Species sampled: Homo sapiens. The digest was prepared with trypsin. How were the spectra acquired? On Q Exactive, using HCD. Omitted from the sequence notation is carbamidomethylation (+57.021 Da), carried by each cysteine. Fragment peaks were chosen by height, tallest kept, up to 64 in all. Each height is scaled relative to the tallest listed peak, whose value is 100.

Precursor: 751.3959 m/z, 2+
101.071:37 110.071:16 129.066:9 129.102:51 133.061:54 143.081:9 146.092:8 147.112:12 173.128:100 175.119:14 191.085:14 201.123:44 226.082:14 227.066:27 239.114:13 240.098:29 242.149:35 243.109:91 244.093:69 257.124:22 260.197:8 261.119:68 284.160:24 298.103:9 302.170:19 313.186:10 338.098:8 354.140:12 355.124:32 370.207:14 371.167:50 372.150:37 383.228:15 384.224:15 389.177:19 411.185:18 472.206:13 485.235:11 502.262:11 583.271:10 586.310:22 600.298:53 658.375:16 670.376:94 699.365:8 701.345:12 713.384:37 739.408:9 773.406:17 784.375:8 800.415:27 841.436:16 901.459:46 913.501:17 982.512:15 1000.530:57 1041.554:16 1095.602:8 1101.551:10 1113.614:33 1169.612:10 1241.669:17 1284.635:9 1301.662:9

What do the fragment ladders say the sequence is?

The precursor ion (m/z 751.3959, charge 2+) has a neutral mass of 1500.777 Da.

For the y series, read from the C-terminus and start from water plus a proton (19.018):
y1 133.061: +114.043 = N
y2 261.119: +128.058 = Q
y3 389.177: +128.058 = Q
y4 502.262: +113.085 = L/I
y(n) 1101.551: +599.289 = an unread stretch
y(n) 1301.662: +200.111 = a gap, perhaps L/I + S, or T + V
How far from the last y ion to MH+? 200.12 = a gap, perhaps L/I + S, or T + V

b series, read from the N-terminus, beginning at a proton (1.007):
b2 201.123: +200.116 = a gap, perhaps L/I + S, or T + V
b3 302.170: +101.047 = T
b(n) 658.375: +356.205 = an unread stretch
b(n) 773.406: +115.031 = D
b(n) 901.459: +128.053 = Q
b(n) 1000.530: +99.071 = V
b(n) 1113.614: +113.084 = L/I
b(n) 1241.669: +128.055 = Q
Last b -> MH+ - H2O (whole peptide): 242.10 = a gap, perhaps N + Q

Between the cleavages of b 302.170 and y 1101.551, by the precursor mass: 99.07 = V
Between the cleavages of b 658.375 and y 1101.551, by the precursor mass: 257.13 = a gap, perhaps A + W, or E + K, or R + T

That gives <200.116>TV<257.13>DQVLQQN; these steps do not settle the rest. Mass does not tell L from I, so L stands for either.

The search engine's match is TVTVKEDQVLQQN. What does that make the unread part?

200.116 = TV (calculated 200.116)
257.13 = KE (calculated 257.138)
The whole peptide comes to 1500.778 Da, against 1500.777 measured.

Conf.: 0.99
Interpreted peaks: [(101.071, "imm Q"), (133.061, "y1"), (173.128, "a2"), (201.123, "b2"), (242.149, "int(LQ)"), (243.109, "y2-H2O"), (244.093, "y2-NH3"), (257.124, "int(QQ)"), (261.119, "y2"), (284.160, "b3-H2O"), (302.170, "b3"), (370.207, "int(LQQ)"), (371.167, "y3-H2O"), (372.150, "y3-NH3"), (383.228, "b4-H2O"), (389.177, "y3"), (472.206, "int(EDQV)"), (485.235, "y4-NH3"), (502.262, "y4"), (658.375, "b6"), (773.406, "b7"), (901.459, "b8"), (982.512, "b9-H2O"), (1000.530, "b9"), (1095.602, "b10-H2O"), (1101.551, "y9"), (1113.614, "b10"), (1241.669, "b11"), (1284.635, "y11-NH3"), (1301.662, "y11")]